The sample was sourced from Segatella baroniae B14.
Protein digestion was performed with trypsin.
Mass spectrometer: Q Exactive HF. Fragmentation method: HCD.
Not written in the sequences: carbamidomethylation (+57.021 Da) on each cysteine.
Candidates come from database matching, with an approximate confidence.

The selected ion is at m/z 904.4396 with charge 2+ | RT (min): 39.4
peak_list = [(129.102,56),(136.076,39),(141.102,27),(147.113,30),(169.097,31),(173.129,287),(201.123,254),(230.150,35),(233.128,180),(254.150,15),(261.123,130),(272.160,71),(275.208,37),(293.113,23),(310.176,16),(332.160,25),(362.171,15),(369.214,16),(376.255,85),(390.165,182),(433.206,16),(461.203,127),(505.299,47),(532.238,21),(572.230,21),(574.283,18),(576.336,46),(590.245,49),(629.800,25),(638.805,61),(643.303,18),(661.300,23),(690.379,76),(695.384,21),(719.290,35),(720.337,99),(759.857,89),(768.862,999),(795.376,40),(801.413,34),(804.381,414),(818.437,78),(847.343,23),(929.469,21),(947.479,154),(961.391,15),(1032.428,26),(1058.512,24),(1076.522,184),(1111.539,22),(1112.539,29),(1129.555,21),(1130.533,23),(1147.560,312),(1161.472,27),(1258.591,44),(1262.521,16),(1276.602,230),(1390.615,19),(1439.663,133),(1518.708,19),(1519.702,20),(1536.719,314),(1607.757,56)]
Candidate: SIAPYEAEEQNAETKK
P(correct): 0.99
Molecular formula: C77H122N20O30; Calculated mass: 1806.8636 Da; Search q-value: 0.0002; Species: Segatella baroniae; Precursor neutral mass: 1806.865 Da
What each peak is: y1-H2O at 129.102, immonium Y at 136.076, internal-AP-CO at 141.102, y1 at 147.113, internal-AP at 169.097, a2 at 173.129, b2 at 201.123, internal-TK at 230.150, internal-PY-CO at 233.128, b3-H2O at 254.150, internal-PY at 261.123, b3 at 272.160, y2 at 275.208, internal-YE at 293.113, internal-APY at 332.160, b4 at 369.214, y3 at 376.255, internal-PYE at 390.165, internal-APYE at 461.203, y4 at 505.299, y10²⁺ at 574.283, y5 at 576.336, internal-PYEAE at 590.245, y11-H2O²⁺ at 629.800, y11²⁺ at 638.805, b6-H2O at 643.303, y6 at 690.379, internal-PYEAEE at 719.290, y12²⁺ at 720.337, y13-H2O²⁺ at 759.857, y13²⁺ at 768.862, y14-H2O²⁺ at 795.376, y7-NH3 at 801.413, y14²⁺ at 804.381, y7 at 818.437, y8-H2O at 929.469, y8 at 947.479, y9-H2O at 1058.512, y9 at 1076.522, y10-H2O at 1129.555, y10-NH3 at 1130.533, y10 at 1147.560, y11-H2O at 1258.591, y11 at 1276.602, y12 at 1439.663, y13-H2O at 1518.708, y13-NH3 at 1519.702, y13 at 1536.719, y14 at 1607.757